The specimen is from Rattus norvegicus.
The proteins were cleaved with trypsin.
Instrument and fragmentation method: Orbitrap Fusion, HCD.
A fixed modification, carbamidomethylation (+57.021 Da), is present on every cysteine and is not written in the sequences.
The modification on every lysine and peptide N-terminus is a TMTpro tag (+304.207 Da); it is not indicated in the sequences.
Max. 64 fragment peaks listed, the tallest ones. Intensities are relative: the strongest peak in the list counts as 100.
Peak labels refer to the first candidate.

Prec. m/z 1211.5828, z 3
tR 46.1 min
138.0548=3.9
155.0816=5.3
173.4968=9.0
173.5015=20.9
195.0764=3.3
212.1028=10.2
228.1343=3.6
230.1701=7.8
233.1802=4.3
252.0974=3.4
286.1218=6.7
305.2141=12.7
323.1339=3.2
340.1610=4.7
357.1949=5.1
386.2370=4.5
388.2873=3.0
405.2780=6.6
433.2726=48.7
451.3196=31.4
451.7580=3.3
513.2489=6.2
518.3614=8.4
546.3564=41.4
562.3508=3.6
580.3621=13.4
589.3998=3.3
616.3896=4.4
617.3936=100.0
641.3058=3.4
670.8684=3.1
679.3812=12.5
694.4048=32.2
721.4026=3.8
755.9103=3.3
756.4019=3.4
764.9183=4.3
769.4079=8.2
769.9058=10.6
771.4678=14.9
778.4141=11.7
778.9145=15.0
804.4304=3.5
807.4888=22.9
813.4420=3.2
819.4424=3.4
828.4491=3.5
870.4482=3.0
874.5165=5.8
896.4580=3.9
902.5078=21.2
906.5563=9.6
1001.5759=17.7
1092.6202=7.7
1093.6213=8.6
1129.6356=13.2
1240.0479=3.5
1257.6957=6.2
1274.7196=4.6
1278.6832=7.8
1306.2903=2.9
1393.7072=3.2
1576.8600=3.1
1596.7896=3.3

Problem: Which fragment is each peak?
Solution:
155.0816	int(PG)
228.1343	int(VQ)
286.1218	int(PGM)
305.2141	whole tag
405.2780	a1
433.2726	b1
451.3196	y1
513.2489	int(PGMVQ)
518.3614	a2
546.3564	b2
562.3508	y2-H2O
580.3621	y2
589.3998	a3
617.3936	b3
641.3058	int(PGMVQQ)
694.4048	y3
771.4678	b5
807.4888	y4
874.5165	a6
902.5078	b6
906.5563	y5
1001.5759	b7
1092.6202	y7
1093.6213	y7 iso1
1129.6356	b8
1257.6957	b9
1278.6832	y9

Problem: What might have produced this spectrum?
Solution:
  QLAPGMVQQM[Oxidation]QSVCSDCNGEGEVINEK, 99%